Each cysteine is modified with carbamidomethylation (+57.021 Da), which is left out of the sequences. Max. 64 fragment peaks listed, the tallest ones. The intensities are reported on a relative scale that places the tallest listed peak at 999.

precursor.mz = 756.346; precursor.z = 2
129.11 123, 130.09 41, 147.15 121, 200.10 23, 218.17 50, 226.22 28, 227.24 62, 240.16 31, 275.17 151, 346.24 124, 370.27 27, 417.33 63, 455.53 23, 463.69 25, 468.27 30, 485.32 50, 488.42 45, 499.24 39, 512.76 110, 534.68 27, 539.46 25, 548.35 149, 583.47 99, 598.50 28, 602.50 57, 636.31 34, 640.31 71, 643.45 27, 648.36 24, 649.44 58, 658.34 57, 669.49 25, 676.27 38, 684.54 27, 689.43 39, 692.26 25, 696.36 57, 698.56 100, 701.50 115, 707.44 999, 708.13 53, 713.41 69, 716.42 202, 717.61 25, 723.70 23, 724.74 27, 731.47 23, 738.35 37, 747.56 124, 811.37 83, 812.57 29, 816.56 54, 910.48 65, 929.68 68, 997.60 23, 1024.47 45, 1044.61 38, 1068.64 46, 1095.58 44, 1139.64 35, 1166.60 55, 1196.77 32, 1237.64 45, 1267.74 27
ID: not identified
Observed mass: 1510.677 Da

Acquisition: The sample is from Homo sapiens. Sample conditions: material: formalin-fixed paraffin-embedded brain tissue; clinical group: glioblastoma multiforme. Data were collected on Orbitrap Fusion Lumos. Fragment masses are of low resolution, good to about 0.5 m/z.